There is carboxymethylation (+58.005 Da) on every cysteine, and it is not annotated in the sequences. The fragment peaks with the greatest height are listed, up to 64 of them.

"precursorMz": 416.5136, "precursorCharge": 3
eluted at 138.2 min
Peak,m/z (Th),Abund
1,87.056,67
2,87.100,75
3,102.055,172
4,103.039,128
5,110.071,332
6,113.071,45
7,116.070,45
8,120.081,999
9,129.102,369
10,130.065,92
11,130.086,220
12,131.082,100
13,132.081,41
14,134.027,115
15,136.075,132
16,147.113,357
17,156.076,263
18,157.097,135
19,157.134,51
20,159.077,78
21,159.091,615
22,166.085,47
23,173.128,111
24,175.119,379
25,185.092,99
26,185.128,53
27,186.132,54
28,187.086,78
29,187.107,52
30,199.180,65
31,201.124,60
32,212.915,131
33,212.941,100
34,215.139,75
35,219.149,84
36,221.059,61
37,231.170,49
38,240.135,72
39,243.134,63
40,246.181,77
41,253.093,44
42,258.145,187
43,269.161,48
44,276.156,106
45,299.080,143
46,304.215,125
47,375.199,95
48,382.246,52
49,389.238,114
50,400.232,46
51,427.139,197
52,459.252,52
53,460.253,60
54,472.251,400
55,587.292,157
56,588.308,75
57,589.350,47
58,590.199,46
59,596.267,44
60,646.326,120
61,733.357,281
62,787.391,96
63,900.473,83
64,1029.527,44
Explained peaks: [(102.055, "immonium E"), (110.071, "immonium H"), (134.027, "a1"), (136.075, "immonium Y"), (159.091, "immonium W"), (175.119, "y1"), (299.080, "b2"), (375.199, "y3"), (427.139, "b3"), (472.251, "y4"), (590.199, "b4")]
Potential peptides:
1. CHQYWPAER | very strong, 98%
Monoisotopic mass: 1246.5189 Da | Mass error: +0.0 ppm | Bond coverage: 6 of 8 | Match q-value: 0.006 | Residues whose order the peaks leave open: C1-H2, A7-E8

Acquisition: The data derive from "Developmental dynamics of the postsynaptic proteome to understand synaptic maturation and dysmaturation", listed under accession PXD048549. The study covers Callithrix jacchus and Mus musculus. The sample: health: normal; time: adult; extract: postsynaptic density fraction. Proteolysis was carried out with trypsin. Precursors were fragmented using HCD; instrument: Q Exactive HF-X.